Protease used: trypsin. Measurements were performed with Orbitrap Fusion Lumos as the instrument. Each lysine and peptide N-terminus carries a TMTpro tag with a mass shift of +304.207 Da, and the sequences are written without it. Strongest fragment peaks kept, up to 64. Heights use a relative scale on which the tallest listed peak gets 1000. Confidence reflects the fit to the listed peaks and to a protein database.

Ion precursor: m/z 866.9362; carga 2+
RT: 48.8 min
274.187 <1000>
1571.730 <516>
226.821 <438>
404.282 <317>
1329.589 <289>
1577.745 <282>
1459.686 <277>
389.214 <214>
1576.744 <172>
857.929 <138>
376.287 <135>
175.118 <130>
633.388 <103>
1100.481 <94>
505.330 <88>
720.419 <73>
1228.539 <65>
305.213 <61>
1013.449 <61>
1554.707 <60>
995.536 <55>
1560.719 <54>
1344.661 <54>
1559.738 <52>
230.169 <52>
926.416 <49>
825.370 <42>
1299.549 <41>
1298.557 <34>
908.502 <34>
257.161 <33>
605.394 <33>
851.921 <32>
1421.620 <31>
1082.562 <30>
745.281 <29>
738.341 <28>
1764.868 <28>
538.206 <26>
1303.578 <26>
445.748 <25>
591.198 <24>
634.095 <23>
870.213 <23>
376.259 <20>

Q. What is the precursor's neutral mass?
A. A neutral mass of 1731.858 Da follows from (m/z − 1.00728) × 2.

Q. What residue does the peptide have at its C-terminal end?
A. R, that is, arginine.

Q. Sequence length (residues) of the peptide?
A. The peptide has 13 residues.

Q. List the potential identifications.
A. VTQSSTSSFDDVR - firm, 99%

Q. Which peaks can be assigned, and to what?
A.
y1 175.118
y2-17 257.161
y2 274.187
tag ion 305.213
a1 376.287
y3 389.214
b1 404.282
b2 505.330
a3 605.394
b3 633.388
b4 720.419
y6 738.341
y7 825.370
p-18^2 857.929
b6 908.502
y8 926.416
b7 995.536
y9 1013.449
b8 1082.562
y10 1100.481
y11 1228.539
y12 1329.589
b10 1344.661
b11 1459.686